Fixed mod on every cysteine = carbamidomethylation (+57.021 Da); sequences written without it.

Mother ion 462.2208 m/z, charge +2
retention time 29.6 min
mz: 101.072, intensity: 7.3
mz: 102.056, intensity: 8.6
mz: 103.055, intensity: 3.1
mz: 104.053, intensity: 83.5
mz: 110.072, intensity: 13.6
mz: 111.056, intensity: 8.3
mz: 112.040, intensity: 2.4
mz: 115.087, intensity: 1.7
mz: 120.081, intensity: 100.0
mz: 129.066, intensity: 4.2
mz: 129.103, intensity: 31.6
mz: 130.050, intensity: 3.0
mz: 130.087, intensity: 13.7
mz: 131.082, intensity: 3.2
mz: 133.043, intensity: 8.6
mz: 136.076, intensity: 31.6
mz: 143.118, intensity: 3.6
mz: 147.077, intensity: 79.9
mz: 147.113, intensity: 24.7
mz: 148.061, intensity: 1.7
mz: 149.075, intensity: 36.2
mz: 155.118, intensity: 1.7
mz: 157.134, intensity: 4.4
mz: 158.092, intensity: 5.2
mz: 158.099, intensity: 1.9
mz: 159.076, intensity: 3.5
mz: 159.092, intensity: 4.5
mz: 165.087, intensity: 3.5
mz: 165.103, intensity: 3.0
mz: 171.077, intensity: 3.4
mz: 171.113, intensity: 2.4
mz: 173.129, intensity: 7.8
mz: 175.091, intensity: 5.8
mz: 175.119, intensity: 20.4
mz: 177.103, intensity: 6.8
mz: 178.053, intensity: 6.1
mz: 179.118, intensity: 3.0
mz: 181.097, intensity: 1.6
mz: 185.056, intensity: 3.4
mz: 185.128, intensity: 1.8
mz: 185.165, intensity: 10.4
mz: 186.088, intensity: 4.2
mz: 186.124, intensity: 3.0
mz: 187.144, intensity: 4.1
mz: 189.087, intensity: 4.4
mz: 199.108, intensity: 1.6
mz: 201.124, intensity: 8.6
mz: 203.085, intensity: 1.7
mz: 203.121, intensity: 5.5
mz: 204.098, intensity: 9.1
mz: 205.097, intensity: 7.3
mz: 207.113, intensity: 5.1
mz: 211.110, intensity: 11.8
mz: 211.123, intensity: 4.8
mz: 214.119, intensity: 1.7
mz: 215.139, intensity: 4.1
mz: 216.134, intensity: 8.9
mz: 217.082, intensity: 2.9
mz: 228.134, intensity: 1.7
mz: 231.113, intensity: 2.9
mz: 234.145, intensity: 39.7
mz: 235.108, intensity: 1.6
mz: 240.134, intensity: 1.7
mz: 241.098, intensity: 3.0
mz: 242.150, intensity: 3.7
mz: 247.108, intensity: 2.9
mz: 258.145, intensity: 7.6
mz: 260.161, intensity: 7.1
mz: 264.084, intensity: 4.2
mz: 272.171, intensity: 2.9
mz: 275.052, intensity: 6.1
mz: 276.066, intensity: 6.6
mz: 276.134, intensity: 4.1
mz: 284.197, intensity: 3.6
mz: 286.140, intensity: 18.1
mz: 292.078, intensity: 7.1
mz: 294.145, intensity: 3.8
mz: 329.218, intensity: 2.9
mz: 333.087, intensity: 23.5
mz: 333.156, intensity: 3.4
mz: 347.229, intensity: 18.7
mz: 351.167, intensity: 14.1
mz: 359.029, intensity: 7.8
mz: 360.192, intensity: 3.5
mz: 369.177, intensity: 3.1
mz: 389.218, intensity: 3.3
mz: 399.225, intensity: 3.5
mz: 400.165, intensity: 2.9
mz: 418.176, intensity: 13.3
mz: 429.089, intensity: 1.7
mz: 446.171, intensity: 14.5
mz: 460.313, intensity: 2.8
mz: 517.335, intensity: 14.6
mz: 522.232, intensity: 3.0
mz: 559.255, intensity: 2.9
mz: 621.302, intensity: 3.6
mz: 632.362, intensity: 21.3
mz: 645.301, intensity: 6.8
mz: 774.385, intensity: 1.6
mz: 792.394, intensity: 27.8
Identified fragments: 104.053 [immonium M]; 129.103 [y1-H2O]; 130.087 [y1-NH3]; 133.043 [immonium C(cam)]; 147.113 [y1]; 216.134 [y2-H2O]; 234.145 [y2]; 264.084 [a2]; 284.197 [internal-GLL]; 286.140 [internal-DGL]; 292.078 [b2]; 329.218 [y3-H2O]; 333.087 [internal-CDG]; 347.229 [y3]; 399.225 [internal-DGLL]; 446.171 [internal-CDGL]; 460.313 [y4]; 517.335 [y5]; 632.362 [y6]; 774.385 [y7-H2O]; 792.394 [y7]
Proposed peptide: MCDGLLSK (confidence 0.99)
PTMs: only the fixed ones; Chemical formula: C37H66N10O13S2; Mass error: +2.0 ppm; Bonds covered: 7 of 7

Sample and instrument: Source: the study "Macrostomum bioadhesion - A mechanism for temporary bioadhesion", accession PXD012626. Sample organism: Macrostomum lignano. Proteins were proteolysed with trypsin. Instrument = Q Exactive; fragmentation = HCD.